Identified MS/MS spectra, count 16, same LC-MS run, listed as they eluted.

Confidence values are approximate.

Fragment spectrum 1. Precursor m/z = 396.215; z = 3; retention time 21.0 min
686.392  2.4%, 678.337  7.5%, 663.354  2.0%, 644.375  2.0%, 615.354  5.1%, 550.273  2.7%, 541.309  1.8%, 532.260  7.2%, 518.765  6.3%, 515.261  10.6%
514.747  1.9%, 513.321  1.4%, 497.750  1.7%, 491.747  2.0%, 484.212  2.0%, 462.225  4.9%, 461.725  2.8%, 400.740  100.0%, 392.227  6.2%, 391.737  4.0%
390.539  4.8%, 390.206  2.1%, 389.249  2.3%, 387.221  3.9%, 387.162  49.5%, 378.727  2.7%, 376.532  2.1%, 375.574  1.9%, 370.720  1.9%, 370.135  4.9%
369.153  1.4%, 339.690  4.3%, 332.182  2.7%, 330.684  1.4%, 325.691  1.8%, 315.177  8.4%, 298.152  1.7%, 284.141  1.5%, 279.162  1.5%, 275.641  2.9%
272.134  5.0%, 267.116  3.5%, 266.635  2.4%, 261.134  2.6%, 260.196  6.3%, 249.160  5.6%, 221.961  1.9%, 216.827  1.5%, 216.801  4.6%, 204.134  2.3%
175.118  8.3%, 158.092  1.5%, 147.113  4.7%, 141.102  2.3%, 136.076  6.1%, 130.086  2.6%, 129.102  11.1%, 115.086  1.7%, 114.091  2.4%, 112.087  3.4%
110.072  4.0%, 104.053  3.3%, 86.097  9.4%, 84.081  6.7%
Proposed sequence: RDDPASRLTR - 99%
Assignments: 175.12 is y1; 389.25 is y3; 400.74 is y7 2+; 272.13 is b2; 387.16 is b3; 484.21 is b4; 158.09 is y1-NH3; 615.35 is y5-NH3; 686.39 is y6-NH3; 391.74 is y7-H2O 2+; 392.23 is y7-NH3 2+; 369.15 is b3-H2O; 370.14 is b3-NH3; 497.75 is b9-H2O 2+; 390.21 is p-H2O 3+; 390.54 is p-NH3 3+; 315.18 is internal-ASR; 86.10 is L/I immonium; 112.09 is R-NH3 immonium

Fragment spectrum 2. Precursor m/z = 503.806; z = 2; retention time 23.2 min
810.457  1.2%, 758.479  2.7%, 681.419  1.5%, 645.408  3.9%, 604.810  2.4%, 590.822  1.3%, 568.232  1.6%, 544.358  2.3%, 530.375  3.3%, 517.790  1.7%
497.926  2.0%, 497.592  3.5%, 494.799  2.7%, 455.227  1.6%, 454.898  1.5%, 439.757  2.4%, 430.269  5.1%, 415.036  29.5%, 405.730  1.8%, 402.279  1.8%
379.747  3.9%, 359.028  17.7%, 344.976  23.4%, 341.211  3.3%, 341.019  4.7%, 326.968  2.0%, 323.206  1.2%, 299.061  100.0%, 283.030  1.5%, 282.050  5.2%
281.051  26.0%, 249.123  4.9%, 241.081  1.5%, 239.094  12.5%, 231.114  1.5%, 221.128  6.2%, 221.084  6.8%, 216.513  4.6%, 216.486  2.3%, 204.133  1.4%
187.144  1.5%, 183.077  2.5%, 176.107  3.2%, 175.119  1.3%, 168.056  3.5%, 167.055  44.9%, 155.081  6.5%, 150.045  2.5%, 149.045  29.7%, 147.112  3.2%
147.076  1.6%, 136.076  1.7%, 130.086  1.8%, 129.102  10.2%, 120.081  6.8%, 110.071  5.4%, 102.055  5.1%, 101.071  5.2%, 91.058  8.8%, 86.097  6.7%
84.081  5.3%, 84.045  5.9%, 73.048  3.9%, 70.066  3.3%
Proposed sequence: FTIDKVRK - 90%
Assignments: 147.11 is y1; 402.28 is y3; 530.38 is y4; 645.41 is y5; 323.21 is y5 2+; 758.48 is y6; 379.75 is y6 2+; 430.27 is y7 2+; 249.12 is b2; 129.10 is y1-H2O; 130.09 is y1-NH3; 231.11 is b2-H2O; 221.13 is a2; 494.80 is p-H2O 2+; 84.08 is K-NH3 immonium; 86.10 is L/I immonium; 120.08 is F immonium

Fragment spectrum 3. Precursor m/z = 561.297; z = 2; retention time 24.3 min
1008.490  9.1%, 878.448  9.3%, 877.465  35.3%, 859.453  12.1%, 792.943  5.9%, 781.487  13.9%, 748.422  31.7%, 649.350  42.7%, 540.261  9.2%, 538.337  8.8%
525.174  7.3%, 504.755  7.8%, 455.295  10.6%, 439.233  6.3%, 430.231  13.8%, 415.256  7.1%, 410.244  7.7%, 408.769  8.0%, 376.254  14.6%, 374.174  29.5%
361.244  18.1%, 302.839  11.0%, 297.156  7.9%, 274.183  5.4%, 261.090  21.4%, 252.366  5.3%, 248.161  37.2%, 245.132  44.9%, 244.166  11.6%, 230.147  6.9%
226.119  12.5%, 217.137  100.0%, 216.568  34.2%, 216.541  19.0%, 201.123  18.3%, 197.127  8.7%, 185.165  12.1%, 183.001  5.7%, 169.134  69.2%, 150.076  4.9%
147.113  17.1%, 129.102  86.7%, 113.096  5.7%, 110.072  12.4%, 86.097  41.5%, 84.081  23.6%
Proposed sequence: LMEVSADKTK - 99%
Assignments: 147.11 is y1; 248.16 is y2; 376.25 is y3; 649.35 is y6; 748.42 is y7; 877.47 is y8; 439.23 is y8 2+; 1008.49 is y9; 504.76 is y9 2+; 245.13 is b2; 374.17 is b3; 129.10 is y1-H2O; 230.15 is y2-H2O; 859.45 is y8-H2O; 430.23 is y8-H2O 2+; 217.14 is a2; 261.09 is internal-ME; 84.08 is K-NH3 immonium; 86.10 is L/I immonium

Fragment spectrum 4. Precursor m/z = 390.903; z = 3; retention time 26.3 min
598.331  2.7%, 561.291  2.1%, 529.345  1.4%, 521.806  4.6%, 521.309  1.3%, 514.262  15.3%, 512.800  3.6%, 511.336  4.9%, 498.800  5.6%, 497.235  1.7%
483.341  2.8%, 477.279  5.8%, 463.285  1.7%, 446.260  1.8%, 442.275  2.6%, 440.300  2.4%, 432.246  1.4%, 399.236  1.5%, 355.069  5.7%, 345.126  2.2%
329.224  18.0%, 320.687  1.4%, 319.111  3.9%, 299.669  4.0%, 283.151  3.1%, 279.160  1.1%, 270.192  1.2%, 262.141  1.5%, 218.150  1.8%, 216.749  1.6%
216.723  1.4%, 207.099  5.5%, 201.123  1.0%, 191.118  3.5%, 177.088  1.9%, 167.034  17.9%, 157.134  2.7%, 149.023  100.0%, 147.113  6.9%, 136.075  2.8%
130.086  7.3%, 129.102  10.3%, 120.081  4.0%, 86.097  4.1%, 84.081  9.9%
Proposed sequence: RIEDLRVAAK - 99%
Assignments: 147.11 is y1; 218.15 is y2; 329.22 is y6 2+; 270.19 is b2; 399.24 is b3; 514.26 is b4; 477.28 is b8 2+; 512.80 is b9 2+; 129.10 is y1-H2O; 130.09 is y1-NH3; 201.12 is y2-NH3; 498.80 is y9-H2O 2+; 191.12 is b3-H2O 2+; 497.24 is b4-NH3; 440.30 is internal-LRVA; 84.08 is K-NH3 immonium; 86.10 is L/I immonium

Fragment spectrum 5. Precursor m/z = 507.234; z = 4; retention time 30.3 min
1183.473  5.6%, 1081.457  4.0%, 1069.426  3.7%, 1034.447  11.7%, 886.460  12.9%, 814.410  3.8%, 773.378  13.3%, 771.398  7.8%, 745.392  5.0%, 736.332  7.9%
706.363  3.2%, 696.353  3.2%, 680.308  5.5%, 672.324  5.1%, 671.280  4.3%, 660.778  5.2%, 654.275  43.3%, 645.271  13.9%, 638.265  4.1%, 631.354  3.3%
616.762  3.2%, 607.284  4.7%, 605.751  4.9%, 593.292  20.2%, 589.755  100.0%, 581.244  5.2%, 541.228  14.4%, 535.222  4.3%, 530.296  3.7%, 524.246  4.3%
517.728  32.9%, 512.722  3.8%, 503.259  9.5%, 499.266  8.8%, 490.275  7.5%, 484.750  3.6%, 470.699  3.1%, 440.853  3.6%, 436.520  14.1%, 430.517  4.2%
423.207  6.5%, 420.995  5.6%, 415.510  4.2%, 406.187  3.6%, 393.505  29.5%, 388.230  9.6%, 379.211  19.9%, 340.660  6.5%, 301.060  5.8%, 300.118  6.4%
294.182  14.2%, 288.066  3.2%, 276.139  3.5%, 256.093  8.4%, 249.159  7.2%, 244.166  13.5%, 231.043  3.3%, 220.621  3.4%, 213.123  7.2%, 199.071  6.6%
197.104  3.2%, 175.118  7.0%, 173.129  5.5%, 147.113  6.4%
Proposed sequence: RHEQEMEENHLPSDFK - 90%
Assignments: 147.11 is y1; 294.18 is y2; 593.29 is y5; 423.21 is b3; 276.14 is b4 2+; 680.31 is b5; 340.66 is b5 2+; 406.19 is b6 2+; 470.70 is b7 2+; 1069.43 is b8; 535.22 is b8 2+; 1183.47 is b9; 660.78 is b10 2+; 440.85 is b10 3+
Apparently also in the isolation window: KLNESQAPK [z=2] - 244.17 is y2; 530.30 is y5; 771.40 is b7; 773.38 is y7; 886.46 is y8

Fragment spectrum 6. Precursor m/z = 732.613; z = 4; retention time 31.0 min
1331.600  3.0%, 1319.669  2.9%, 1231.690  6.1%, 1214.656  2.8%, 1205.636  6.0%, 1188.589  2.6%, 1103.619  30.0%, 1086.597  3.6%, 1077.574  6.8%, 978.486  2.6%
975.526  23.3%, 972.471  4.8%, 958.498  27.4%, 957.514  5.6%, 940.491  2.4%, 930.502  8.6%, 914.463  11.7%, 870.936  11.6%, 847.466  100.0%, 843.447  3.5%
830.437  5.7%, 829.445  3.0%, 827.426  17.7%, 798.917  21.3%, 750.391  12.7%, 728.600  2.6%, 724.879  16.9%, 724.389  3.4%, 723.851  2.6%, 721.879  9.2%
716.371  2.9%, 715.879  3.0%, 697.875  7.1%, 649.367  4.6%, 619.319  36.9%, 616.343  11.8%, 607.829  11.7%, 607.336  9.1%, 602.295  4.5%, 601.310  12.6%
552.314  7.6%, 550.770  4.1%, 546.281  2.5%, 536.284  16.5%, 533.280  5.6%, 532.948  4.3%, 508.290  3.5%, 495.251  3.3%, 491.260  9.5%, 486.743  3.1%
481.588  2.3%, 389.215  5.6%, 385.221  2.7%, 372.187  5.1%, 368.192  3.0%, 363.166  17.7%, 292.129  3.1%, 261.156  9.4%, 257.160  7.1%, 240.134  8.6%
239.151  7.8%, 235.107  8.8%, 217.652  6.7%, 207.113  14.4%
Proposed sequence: AAKERESAEQSSGPGPSLRPQNSTTWR - 90%
Assignments: 495.25 is y8 2+; 721.88 is y12 2+; 481.59 is y12 3+; 750.39 is y13 2+; 798.92 is y14 2+; 532.95 is y14 3+; 827.43 is y15 2+; 870.94 is y16 2+; 914.46 is y17 2+; 978.49 is y18 2+; 843.45 is b8; 972.47 is b9; 486.74 is b9 2+; 550.77 is b10 2+; 1331.60 is b13; 533.28 is y14 3+ isotope

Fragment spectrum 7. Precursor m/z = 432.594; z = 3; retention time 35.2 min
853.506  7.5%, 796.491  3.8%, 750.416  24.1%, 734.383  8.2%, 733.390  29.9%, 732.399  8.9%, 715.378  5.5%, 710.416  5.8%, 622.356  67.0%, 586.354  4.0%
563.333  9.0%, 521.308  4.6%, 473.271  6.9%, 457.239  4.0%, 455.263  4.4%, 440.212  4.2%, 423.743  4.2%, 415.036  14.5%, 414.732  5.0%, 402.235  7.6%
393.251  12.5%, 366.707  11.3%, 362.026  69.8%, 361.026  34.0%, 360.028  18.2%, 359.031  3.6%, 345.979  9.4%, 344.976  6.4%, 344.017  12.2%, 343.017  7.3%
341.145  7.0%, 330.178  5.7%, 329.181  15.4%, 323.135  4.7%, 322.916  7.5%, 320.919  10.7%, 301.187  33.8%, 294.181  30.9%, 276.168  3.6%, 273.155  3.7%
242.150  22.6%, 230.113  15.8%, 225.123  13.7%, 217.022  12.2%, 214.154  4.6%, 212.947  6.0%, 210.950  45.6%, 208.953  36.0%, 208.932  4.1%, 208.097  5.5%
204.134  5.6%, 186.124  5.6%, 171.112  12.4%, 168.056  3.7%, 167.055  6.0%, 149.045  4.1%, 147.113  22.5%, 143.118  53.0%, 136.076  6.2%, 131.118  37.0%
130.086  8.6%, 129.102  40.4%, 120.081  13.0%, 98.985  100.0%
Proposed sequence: GISGKGPILATPGK - 99%
Assignments: 147.11 is y1; 204.13 is y2; 301.19 is y3; 402.24 is y4; 473.27 is y5; 586.35 is y6; 796.49 is y8; 853.51 is y9; 563.33 is y12 2+; 171.11 is b2; 710.42 is b8; 129.10 is y1-H2O; 130.09 is y1-NH3; 186.12 is y2-H2O; 455.26 is y5-H2O; 143.12 is a2

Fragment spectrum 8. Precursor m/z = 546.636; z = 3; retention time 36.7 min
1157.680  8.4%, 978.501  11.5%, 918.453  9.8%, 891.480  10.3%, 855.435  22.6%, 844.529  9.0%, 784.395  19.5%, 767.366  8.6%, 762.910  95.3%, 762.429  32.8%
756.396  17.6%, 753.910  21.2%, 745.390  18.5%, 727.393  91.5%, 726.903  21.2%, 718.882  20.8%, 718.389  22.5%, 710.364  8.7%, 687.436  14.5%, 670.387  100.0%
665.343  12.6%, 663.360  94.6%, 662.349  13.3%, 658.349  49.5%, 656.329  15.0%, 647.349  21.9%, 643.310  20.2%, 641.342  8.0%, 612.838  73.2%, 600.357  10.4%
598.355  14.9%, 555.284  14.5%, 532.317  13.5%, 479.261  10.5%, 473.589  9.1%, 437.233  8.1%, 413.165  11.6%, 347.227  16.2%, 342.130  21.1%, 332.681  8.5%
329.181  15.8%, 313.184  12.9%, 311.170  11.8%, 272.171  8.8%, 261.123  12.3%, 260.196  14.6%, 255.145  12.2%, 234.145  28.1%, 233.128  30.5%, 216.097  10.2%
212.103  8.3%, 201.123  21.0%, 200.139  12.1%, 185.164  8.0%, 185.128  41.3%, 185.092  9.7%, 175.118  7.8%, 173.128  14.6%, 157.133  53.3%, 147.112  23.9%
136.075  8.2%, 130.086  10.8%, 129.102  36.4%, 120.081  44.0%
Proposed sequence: IAQTPVRSDPSLTPR - 99%
Assignments: 175.12 is y1; 272.17 is y2; 670.39 is y6; 612.84 is y11 2+; 663.36 is y12 2+; 727.39 is y13 2+; 762.91 is y14 2+; 185.13 is b2; 313.18 is b3; 255.15 is y2-NH3; 718.39 is y13-H2O 2+; 718.88 is y13-NH3 2+; 753.91 is y14-H2O 2+; 157.13 is a2; 173.13 is internal-SL-CO; 185.09 is internal-PS; 201.12 is internal-SL; 555.28 is internal-PVRSD

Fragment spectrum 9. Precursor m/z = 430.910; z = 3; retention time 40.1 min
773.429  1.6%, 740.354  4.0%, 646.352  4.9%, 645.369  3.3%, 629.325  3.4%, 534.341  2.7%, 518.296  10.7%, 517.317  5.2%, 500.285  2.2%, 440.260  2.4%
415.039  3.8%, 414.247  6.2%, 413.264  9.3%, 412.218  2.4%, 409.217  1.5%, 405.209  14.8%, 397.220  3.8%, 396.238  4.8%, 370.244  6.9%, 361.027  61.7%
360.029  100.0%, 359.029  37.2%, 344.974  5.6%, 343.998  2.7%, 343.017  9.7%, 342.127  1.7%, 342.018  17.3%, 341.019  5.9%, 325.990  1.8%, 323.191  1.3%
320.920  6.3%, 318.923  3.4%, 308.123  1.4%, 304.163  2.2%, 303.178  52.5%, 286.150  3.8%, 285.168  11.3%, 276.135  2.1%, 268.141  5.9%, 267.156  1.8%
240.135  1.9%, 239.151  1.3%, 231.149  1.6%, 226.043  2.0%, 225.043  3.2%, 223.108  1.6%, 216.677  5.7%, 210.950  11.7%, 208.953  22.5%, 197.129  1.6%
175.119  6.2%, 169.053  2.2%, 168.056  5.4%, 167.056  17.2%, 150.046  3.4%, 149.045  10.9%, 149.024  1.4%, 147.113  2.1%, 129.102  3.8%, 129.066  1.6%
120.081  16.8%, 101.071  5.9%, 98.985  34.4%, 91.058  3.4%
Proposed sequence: KQIFQQLTER - 90%
Assignments: 175.12 is y1; 304.16 is y2; 405.21 is y3; 518.30 is y4; 646.35 is y5; 370.24 is b3; 517.32 is b4; 645.37 is b5; 323.19 is b5 2+; 773.43 is b6; 286.15 is y2-H2O; 629.33 is y5-NH3; 239.15 is b2-H2O; 240.14 is b2-NH3; 500.29 is b4-NH3; 101.07 is Q immonium; 120.08 is F immonium

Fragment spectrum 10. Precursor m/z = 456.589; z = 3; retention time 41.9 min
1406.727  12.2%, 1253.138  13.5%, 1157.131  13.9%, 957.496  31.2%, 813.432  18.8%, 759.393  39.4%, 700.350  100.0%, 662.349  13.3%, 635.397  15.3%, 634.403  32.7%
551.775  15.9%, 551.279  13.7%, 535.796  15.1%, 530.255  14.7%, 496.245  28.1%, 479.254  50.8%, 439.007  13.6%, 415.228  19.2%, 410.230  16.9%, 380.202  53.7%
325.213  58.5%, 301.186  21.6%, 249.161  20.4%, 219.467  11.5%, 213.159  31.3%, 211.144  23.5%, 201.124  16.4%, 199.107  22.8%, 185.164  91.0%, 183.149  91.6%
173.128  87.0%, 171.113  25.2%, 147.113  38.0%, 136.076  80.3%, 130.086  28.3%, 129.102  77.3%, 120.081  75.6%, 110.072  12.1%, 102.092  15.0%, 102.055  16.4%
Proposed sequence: SLPLPTPEEKTR - 90%
Assignments: 662.35 is y5; 759.39 is y6; 380.20 is y6 2+; 957.50 is y8; 479.25 is y8 2+; 535.80 is y9 2+; 201.12 is b2; 173.13 is a2; 102.06 is E immonium

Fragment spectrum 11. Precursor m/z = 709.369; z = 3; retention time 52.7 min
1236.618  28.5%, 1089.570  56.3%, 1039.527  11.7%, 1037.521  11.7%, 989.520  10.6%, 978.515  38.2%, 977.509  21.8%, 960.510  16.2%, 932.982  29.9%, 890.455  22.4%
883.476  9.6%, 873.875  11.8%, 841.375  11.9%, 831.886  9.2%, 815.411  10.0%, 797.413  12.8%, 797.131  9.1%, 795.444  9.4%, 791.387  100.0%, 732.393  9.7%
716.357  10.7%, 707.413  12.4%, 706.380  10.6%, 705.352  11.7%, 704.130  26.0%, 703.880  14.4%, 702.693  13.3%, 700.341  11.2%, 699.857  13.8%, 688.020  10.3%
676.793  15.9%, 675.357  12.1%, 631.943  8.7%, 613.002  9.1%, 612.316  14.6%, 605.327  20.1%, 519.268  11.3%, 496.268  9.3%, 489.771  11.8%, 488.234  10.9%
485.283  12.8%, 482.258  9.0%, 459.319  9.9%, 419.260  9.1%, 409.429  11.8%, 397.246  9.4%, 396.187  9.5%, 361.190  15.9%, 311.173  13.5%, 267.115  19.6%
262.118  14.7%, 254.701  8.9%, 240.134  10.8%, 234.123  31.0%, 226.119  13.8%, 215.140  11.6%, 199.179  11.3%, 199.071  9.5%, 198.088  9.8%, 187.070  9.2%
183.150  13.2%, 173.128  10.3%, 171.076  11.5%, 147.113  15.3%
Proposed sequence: NFVTRVSVGEFVGEGEGKSK - 99%
Assignments: 147.11 is y1; 419.26 is y4; 605.33 is y6; 791.39 is y8; 890.46 is y9; 1037.52 is y10; 519.27 is y10 2+; 705.35 is y14 2+; 932.98 is y18 2+; 262.12 is b2; 361.19 is b3; 960.51 is b9; 1089.57 is b10; 1236.62 is b11; 716.36 is y7-H2O; 234.12 is a2; 187.07 is internal-GE

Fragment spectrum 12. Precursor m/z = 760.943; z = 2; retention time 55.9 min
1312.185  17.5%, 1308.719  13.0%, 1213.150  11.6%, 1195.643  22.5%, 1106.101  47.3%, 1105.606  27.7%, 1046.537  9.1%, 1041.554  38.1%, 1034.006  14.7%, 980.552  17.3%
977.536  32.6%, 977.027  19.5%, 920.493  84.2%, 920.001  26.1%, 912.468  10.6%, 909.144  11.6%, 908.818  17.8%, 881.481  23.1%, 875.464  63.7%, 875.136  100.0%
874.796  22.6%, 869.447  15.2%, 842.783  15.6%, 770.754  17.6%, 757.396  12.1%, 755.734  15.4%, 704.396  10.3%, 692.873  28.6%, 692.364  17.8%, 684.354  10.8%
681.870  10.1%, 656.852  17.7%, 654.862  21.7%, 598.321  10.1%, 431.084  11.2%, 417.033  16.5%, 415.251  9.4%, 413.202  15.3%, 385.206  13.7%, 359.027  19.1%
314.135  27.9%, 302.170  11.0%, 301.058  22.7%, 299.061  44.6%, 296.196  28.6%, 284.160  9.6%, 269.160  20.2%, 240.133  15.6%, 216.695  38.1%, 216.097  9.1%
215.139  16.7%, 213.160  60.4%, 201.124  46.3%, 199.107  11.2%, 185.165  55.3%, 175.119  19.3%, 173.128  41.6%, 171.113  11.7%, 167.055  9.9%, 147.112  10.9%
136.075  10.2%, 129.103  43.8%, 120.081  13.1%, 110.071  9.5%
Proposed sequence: IVLSQVNEIQKHI - 99%
Assignments: 269.16 is y2; 881.48 is y7; 980.55 is y8; 1195.64 is y10; 598.32 is y10 2+; 1308.72 is y11; 654.86 is y11 2+; 704.40 is y12 2+; 213.16 is b2; 185.17 is a2; 110.07 is H immonium

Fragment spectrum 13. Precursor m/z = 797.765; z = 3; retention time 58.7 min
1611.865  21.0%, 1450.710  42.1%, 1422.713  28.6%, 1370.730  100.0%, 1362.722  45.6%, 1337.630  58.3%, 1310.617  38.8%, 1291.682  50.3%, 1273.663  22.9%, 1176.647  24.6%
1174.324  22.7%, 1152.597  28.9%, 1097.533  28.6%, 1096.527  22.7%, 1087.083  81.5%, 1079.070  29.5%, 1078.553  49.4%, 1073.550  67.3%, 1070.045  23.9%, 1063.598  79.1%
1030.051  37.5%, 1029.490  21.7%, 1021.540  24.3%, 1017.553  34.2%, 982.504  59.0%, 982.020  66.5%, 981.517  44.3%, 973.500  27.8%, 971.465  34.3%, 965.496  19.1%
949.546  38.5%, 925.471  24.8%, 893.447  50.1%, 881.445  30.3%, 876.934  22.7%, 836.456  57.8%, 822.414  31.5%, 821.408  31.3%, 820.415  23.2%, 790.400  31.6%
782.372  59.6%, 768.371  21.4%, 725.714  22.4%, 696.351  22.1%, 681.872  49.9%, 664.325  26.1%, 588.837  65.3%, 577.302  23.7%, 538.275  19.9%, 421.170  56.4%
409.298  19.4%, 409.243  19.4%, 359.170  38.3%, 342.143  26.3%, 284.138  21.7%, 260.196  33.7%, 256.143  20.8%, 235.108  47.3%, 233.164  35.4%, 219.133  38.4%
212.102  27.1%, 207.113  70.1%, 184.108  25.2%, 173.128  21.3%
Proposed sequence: NPFANVHLKPTVTNDRSAPLLS - 90%
Assignments: 219.13 is y2; 1073.55 is y10; 1273.66 is y12; 1370.73 is y13; 212.10 is b2; 359.17 is b3; 893.45 is b8; 1021.54 is b9; 982.02 is b18 2+; 1087.08 is b20 2+; 342.14 is b3-NH3; 973.50 is b18-NH3 2+; 1078.55 is b20-NH3 2+; 184.11 is a2

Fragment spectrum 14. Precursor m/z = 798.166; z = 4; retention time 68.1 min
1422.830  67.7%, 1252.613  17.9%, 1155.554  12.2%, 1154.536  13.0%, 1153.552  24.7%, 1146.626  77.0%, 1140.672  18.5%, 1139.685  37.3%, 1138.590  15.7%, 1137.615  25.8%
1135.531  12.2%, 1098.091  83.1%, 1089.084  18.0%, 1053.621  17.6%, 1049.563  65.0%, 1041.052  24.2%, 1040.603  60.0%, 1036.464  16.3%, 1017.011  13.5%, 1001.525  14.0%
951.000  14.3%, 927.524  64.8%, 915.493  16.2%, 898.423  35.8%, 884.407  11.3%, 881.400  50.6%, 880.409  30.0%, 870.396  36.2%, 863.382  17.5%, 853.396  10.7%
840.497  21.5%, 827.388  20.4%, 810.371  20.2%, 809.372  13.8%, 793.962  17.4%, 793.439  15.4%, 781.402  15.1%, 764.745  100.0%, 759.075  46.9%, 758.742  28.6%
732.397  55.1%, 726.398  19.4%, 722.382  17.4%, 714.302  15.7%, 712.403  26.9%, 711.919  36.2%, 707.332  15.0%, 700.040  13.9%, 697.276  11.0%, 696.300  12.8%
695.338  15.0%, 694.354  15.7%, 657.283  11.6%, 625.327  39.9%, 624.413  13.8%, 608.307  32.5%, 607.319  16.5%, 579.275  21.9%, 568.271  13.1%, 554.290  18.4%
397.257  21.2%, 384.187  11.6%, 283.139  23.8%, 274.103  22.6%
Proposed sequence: DASPANTGLAPPPTADQYPSVVLSTDKVHIK - 99%
Assignments: 397.26 is y3; 624.41 is y5; 840.50 is y7; 927.52 is y8; 1040.60 is y9; 1139.69 is y10; 1422.83 is y13; 711.92 is y13 2+; 793.44 is y14 2+; 1049.56 is y19 2+; 700.04 is y19 3+; 1098.09 is y20 2+; 732.40 is y20 3+; 1146.63 is y21 2+; 764.75 is y21 3+; 274.10 is b3; 657.28 is b7; 714.30 is b8; 827.39 is b9; 898.42 is b10; 1041.05 is y19-NH3 2+; 1089.08 is y20-H2O 2+; 1137.62 is y21-H2O 2+; 696.30 is b8-H2O; 697.28 is b8-NH3; 809.37 is b9-H2O; 810.37 is b9-NH3; 880.41 is b10-H2O; 881.40 is b10-NH3; 283.14 is internal-PAN; 384.19 is internal-PANT; 554.29 is internal-PANTGL; 579.28 is internal-PPPTAD

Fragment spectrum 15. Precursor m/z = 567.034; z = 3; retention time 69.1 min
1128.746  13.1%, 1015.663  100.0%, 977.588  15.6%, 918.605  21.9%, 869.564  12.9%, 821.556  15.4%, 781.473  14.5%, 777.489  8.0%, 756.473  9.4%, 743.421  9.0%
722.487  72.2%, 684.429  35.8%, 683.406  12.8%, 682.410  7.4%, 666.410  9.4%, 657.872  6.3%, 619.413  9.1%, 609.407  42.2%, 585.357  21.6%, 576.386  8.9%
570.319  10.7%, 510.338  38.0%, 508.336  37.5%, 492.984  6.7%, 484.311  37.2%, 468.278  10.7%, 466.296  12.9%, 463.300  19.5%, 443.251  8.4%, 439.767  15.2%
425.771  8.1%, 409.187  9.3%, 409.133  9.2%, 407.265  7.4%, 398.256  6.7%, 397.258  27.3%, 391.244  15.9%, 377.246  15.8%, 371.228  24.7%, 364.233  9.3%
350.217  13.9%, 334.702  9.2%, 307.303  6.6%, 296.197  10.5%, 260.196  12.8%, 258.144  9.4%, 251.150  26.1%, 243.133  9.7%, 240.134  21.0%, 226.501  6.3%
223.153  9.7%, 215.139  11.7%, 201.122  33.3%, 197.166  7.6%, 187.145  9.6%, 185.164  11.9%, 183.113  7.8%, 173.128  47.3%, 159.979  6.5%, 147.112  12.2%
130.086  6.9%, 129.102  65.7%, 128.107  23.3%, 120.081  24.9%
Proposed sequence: VTLEKLPPVLVLHLK - 99%
Assignments: 147.11 is y1; 260.20 is y2; 397.26 is y3; 510.34 is y4; 609.41 is y5; 722.49 is y6; 821.56 is y7; 918.61 is y8; 1015.66 is y9; 508.34 is y9 2+; 1128.75 is y10; 201.12 is b2; 443.25 is b4; 684.43 is b6; 781.47 is b7; 391.24 is b7 2+; 439.77 is b8 2+; 977.59 is b9; 129.10 is y1-H2O; 130.09 is y1-NH3; 183.11 is b2-H2O; 296.20 is b3-H2O; 666.41 is b6-H2O; 173.13 is a2; 187.15 is internal-TL-CO; 215.14 is internal-TL; 223.15 is internal-LH-CO; 240.13 is internal-EK-H2O; 243.13 is internal-LE; 251.15 is internal-LH; 258.14 is internal-EK; 350.22 is internal-VLH; 364.23 is internal-LHL; 371.23 is internal-LEK; 407.27 is internal-LPPV; 463.30 is internal-LVLH; 468.28 is internal-EKLP; 484.31 is internal-LEKL; 619.41 is internal-PPVLVL

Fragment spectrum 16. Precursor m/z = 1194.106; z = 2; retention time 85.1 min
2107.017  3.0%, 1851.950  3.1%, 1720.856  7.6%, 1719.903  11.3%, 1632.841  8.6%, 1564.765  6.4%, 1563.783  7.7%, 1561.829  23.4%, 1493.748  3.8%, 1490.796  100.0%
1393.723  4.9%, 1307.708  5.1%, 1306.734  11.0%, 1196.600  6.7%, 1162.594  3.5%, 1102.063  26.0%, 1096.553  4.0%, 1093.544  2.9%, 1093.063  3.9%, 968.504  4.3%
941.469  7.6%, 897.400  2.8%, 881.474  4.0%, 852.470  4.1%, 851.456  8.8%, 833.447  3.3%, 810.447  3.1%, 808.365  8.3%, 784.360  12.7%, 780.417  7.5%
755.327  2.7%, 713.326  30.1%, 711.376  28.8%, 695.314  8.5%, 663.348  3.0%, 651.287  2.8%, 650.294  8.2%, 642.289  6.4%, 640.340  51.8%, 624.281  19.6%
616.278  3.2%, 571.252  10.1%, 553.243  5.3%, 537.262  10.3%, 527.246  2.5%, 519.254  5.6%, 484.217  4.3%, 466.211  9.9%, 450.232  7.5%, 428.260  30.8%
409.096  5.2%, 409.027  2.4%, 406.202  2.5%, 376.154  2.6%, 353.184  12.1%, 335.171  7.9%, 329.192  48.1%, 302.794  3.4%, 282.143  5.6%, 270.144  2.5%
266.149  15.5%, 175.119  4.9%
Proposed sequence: [Acetyl]-AAPPASMSAAPSPLQSAVAPDVPGR - 99%
Assignments: 175.12 is y1; 329.19 is y3; 428.26 is y4; 640.34 is y6; 711.38 is y7; 810.45 is y8; 881.47 is y9; 968.50 is y10; 1096.55 is y11; 1306.73 is y13; 1393.72 is y14; 1490.80 is y15; 1561.83 is y16; 1632.84 is y17; 1719.90 is y18; 1102.06 is y23 2+; 282.14 is b3; 450.23 is b5; 537.26 is b6; 755.33 is b8; 897.40 is b10; 851.46 is y18-H2O 2+; 1093.06 is y23-H2O 2+; 1093.54 is y23-NH3 2+; 519.25 is b6-H2O; 650.29 is b7-H2O; 808.37 is b9-H2O; 266.15 is internal-APP; 484.22 is internal-PPASM; 571.25 is internal-PPASMS

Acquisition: The biological source of the sample is Mus musculus. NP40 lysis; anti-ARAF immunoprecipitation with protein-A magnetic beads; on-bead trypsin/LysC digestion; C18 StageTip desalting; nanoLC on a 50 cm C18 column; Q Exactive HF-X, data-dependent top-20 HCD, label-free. Experimental condition: strain: NRAS-mutated mouse melanoma cells; material: cultured melanoma cells; medium: HAM F-12 with 10% fetal bovine serum; extract: anti-ARAF immunoprecipitation, on-bead tryptic digest. Proteins were proteolysed with trypsin. Instrument: Q Exactive HF-X, HCD.